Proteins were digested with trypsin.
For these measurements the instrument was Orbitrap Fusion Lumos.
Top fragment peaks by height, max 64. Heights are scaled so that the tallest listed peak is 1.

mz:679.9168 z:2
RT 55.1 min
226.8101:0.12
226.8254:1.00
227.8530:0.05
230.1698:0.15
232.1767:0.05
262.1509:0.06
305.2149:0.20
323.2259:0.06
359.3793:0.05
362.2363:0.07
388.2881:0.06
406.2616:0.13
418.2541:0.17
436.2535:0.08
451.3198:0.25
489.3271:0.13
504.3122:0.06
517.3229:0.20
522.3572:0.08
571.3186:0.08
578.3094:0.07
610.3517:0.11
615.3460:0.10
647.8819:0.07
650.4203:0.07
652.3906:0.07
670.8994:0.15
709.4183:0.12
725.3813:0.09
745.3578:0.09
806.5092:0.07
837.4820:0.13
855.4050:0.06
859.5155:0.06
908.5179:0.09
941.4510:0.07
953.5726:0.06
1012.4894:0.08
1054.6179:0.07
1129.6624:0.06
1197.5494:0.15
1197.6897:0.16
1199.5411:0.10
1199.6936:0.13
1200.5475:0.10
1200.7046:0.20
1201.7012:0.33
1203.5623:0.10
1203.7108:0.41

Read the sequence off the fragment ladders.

For the precursor at m/z 679.9168 in charge state 2+, the neutral mass is 1357.819 Da.

In the y series, reading runs from the C-terminus and begins at water plus a proton (19.018):
y1 451.3198: +432.3020 = K(+304.21)
y2 522.3572: +71.0374 = A
y3 650.4203: +128.0631 = Q
y 806.5092: +156.0889 = perhaps R, or G + V (order unknown)
y 953.5726: +147.0634 = F
From the final y ion to the whole peptide (MH+): 405.25 = T with the terminal +304.21

From a start of one proton (1.007), the b ions read from the N-terminal end:
b1 406.2616: +405.2543 = T with the terminal +304.21
b3 610.3517: +204.0901 = perhaps F + G (order unknown)
b4 709.4183: +99.0666 = V
b5 837.4820: +128.0637 = Q
b6 908.5179: +71.0359 = A
From the last b ion to the whole peptide (MH+ - H2O): 432.30 = K(+304.21)

b 610.3517 plus y 806.5092 differs from the neutral mass plus two protons by 57.03 = G

matched_peptide = [TMTpro]-TFGVQAK[TMTpro]; calculated_mass = 1357.821 Da.

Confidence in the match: confident, 99%
Fragment ions: 305.2149 = tag ion, 406.2616 = b1, 451.3198 = y1, 522.3572 = y2, 610.3517 = b3, 650.4203 = y3, 709.4183 = b4, 806.5092 = y5, 837.4820 = b5, 908.5179 = b6, 953.5726 = y6